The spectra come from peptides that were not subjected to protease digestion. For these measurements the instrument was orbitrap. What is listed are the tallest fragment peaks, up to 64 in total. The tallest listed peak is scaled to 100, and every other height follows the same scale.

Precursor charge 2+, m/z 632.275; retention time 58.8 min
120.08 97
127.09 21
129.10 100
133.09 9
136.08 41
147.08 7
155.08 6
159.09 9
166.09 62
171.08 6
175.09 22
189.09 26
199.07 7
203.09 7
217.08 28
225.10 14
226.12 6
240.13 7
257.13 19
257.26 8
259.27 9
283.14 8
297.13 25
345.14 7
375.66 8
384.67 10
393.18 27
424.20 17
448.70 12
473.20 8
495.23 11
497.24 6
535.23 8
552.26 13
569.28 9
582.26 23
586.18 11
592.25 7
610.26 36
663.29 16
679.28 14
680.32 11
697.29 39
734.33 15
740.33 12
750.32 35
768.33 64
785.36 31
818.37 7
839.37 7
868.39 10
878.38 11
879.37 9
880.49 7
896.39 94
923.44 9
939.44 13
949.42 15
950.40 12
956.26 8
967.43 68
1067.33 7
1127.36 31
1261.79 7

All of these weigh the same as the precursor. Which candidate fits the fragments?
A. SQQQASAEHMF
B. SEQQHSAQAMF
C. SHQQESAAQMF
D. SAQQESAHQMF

B
b and y ions matched in the spectrum: 3 for A, 12 for B, 9 for C and 4 for D.

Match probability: 99%
Assigned peaks: immonium F 120.08, b8 896.39, b9 967.43, b7 768.33, y1 166.09, b6 697.29, b5 610.26, b7-18 750.32, b2 217.08, a2 189.09, y2 297.13, a5 582.26, AM-28 internal 175.09, QQ internal 257.13, QHSA internal 424.20, b9-18 949.42, b6-18 679.28, HS internal 225.10, a7 740.33, b8^2 448.70, b9-17 950.40, b8-18 878.38, a8 868.39, b7^2 384.67, b8-17 879.37, b4 473.20, b7-18^2 375.66, b3 345.14, b5-18 592.25, AM internal 203.09, b2-18 199.07